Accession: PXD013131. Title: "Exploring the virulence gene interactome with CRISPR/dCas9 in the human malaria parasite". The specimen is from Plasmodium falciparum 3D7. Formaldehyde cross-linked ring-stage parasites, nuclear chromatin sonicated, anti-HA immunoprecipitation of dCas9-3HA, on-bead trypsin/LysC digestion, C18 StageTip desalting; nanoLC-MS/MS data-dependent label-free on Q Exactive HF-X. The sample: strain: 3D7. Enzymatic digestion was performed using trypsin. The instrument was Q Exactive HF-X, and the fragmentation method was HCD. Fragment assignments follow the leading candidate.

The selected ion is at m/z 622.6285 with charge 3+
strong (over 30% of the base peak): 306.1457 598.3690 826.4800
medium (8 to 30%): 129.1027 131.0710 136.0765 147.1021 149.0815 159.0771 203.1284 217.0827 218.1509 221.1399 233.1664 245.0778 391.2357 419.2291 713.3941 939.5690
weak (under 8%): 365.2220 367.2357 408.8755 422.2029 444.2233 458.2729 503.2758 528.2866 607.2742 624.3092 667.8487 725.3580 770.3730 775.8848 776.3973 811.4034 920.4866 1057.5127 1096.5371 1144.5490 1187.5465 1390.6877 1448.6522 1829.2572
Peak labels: 218.1509 (y2+ +AK), 365.2220 (y3+ +F), 528.2866 (y4+ +Y), 667.8487 (y10++), 725.3580 (y11++ +D), 775.8848 (y12++ +T), 811.4034 (y13++ +A), 245.0778 (b2+ +DE), 129.1027 (y1-H2O+), 217.0827 (a2+), 136.0765 (immonium Y)
Best match: DEATDFERFQVYFAK, 0.99
Chemical formula: C86H120N20O27; Calculated monoisotopic mass: 1864.8632 Da; Share of listed intensity explained: 22%; Bonds covered: 7 of 14; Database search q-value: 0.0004; Measured neutral mass: 1864.864 Da; Order not shown by the fragments: D1-E2, F6-V11, A14-K15